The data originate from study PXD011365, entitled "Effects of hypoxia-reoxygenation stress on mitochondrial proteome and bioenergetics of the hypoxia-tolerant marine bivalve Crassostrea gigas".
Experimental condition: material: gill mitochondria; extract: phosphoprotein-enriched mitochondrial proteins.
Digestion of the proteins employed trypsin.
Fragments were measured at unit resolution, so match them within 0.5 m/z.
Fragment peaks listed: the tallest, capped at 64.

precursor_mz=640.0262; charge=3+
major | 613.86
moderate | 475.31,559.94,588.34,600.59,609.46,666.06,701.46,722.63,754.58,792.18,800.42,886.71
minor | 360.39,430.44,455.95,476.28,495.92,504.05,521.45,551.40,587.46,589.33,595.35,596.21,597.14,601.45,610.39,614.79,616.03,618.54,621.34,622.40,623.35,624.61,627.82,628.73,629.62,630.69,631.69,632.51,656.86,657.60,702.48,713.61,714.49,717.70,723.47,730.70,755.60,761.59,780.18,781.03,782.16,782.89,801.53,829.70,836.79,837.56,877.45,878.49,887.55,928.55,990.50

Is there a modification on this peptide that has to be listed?
Negative.

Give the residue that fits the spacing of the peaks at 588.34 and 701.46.
The peaks are 113.12 apart, matching leucine or isoleucine (L/I) with residue mass 113.08.

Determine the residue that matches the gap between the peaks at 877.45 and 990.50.
The interval measures 113.05 and matches leucine or isoleucine (L/I), residue mass 113.08.

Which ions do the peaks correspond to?
y4 475.31; b10 2+ 559.94; y5 588.34; y5 M+1 589.33; y11 2+ or b11-H2O 2+ 600.59; b11 2+ 609.46; b12 2+ 666.06; y6 701.46; y6 M+1 702.48; b13 2+ 722.63; y7 800.42; y7 M+1 801.53; b8 877.45; b8 M+1 878.49; b16 2+ or y16-H2O 2+ 886.71; y8 928.55; b9 990.50

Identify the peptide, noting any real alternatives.
KFEVNTSAIQVLIDNVK
Conf.: 0.99

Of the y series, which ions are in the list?
y4, y5, y6, y7 and y8.